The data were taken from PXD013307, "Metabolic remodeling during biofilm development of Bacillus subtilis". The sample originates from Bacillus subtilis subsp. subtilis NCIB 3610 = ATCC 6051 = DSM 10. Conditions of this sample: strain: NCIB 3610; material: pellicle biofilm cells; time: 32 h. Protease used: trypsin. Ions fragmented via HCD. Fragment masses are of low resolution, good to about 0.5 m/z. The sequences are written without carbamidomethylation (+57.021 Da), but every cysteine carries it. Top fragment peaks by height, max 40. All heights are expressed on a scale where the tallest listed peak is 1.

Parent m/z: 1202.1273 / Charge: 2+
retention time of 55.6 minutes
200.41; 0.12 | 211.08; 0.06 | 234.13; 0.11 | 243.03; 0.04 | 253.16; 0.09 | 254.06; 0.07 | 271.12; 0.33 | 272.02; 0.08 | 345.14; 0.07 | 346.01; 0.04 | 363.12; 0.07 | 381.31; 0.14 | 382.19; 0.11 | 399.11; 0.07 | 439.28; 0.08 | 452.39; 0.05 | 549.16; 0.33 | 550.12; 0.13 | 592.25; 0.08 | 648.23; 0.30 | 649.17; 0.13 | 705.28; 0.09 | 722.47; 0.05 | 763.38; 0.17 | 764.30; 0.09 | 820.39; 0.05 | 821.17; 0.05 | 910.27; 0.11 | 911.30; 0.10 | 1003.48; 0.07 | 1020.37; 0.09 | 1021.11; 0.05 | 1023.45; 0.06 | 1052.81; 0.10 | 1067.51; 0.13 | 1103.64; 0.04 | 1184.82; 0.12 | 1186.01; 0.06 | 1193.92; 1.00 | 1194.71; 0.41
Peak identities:
234.13 y2
243.03 a3
253.16 b3-H2O
271.12 b3
345.14 y3-H2O
363.12 y3
381.31 b4-H2O
399.11 b4
549.16 y5
550.12 y5 M+1
592.25 b6-NH3
648.23 y6
649.17 y6 M+1
705.28 b7-NH3
722.47 b7
763.38 y7
764.30 y7 M+1
820.39 b8-NH3
910.27 y8
1020.37 b10-NH3
1021.11 b19²⁺
1023.45 y9
1067.51 y19²⁺
1193.92 precursor-NH3²⁺
ID: QAAKPLLDSLSQQIFDVGEESK
Confidence in the match: 99%
Modified residues: none
Formula: C105H171N27O37
Calculated mass: 2402.2329 Da
Mass error: +3.0 ppm
Intensity explained: 71%
Measured neutral mass: 2402.240 Da
Order not fixed by the main ion series: Q1-A3, P5-L7, D8-Q13, G18-E19, S21-K22